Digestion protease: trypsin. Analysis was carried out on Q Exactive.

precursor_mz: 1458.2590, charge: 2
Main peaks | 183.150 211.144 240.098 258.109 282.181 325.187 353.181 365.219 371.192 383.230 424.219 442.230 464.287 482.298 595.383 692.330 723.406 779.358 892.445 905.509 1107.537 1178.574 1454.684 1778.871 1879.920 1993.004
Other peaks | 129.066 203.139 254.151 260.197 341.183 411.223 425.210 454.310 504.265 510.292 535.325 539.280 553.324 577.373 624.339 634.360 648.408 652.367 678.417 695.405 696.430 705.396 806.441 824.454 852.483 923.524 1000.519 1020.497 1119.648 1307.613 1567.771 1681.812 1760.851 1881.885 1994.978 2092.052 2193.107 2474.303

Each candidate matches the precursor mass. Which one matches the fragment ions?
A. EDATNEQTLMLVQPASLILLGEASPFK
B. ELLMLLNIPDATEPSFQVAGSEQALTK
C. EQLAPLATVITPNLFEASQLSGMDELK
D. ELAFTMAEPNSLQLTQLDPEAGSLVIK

C, that is, EQLAPLATVITPNLFEASQLSGMDELK.

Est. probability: 0.99
Marked peaks:
ion	m/z
y2	260.20
y4	504.27
y6	692.33
y7	779.36
y8	892.45
y9	1020.50
y10	1107.54
y11	1178.57
y12	1307.61
y13	1454.68
y14	1567.77
y15	1681.81
y16	1778.87
y17	1879.92
y18	1993.00
y19	2092.05
y20	2193.11
y23	2474.30
b2	258.11
b3	371.19
b4	442.23
b5	539.28
b6	652.37
b7	723.41
b8	824.45
b9	923.52
y16-18	1760.85
b2-18	240.10
b3-18	353.18
b4-18	424.22
b4-17	425.21
b6-18	634.36
b7-18	705.40
b8-18	806.44
b9-18	905.51
b11-18	1119.65
a7	695.41
PL-28 internal	183.15
PL internal	211.14
LAP internal	282.18
PNL internal	325.19
PLAT internal	383.23
PLATV internal	482.30
PLATVI internal	595.38